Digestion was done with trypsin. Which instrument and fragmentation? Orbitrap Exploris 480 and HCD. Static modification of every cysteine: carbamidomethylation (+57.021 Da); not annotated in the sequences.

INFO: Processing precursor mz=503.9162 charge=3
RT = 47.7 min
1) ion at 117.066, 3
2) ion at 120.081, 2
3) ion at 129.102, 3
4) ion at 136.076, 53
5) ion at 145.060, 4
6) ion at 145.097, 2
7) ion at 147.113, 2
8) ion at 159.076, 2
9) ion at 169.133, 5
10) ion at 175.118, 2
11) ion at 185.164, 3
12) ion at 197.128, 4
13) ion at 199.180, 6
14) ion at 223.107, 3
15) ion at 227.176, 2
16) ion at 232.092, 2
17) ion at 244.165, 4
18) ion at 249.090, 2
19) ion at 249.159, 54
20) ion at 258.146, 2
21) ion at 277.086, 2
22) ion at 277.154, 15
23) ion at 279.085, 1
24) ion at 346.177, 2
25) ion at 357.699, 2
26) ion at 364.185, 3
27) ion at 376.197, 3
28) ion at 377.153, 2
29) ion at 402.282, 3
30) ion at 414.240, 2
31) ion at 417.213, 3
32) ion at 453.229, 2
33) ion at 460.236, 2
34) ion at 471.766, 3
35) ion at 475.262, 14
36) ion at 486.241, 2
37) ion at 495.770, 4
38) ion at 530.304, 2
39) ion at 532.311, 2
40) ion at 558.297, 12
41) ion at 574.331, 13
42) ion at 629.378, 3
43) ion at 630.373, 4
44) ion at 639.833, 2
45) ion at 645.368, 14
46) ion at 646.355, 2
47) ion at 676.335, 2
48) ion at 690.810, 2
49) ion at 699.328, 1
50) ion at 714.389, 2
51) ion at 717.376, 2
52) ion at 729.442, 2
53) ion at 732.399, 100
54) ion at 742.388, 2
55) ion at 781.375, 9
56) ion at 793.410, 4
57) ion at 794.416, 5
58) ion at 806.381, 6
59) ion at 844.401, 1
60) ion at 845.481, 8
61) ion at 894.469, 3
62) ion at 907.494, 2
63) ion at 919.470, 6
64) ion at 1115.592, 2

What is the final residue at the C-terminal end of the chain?
Lysine, K.

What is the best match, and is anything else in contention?
- SGSYPVICEDVRK (0.99)

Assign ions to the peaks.
y1+	147.113
y3+	402.282
y5+	646.355
y6+	806.381
y7+	919.470
y7++	460.236
y9+	1115.592
y9++	558.297
y10++	639.833
b2+	145.060
b3+	232.092
y1-H2O+	129.102
b4-H2O+	377.153
a2+	117.066
Imm-Y	136.076
Probably mixed in: YLSAVVNSR, 2+, precursor 504.78. Ions: y1+ 175.118, b2+ 277.154, b3+ 364.185, y3+ 376.197, y4+ 475.262, y5+ 574.331, y6+ 645.368, y7+ 732.399, y8+ 845.481